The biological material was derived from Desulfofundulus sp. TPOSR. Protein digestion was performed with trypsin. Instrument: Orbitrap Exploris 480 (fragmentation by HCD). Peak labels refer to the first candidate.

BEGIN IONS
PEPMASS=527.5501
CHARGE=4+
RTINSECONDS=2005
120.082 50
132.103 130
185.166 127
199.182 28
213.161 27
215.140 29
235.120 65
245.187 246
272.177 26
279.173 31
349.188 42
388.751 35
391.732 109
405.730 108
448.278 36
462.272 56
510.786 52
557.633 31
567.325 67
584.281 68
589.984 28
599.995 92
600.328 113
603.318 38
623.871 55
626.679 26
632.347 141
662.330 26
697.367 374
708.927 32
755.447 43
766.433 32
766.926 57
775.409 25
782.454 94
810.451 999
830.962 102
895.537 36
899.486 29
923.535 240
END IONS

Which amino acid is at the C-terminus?
Lysine [K].

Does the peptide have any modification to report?
No reportable modification.

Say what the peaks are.
120.082 [imm. F], 185.166 [a2], 213.161 [b2], 388.751 [y6++], 510.786 [y8++], 567.325 [y9++], 599.995 [y15+++], 600.328 [y15+++ 13C], 623.871 [y10++], 632.347 [y16+++], 708.927 [y12++], 766.433 [y13++], 830.962 [y14++], 899.486 [y15++]

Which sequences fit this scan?
- VIPHEDGILLEDIFGRRK (near certain, 99%)

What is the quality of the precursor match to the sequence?
Calculation gives m/z 527.5469, hence an error of +6.0 ppm.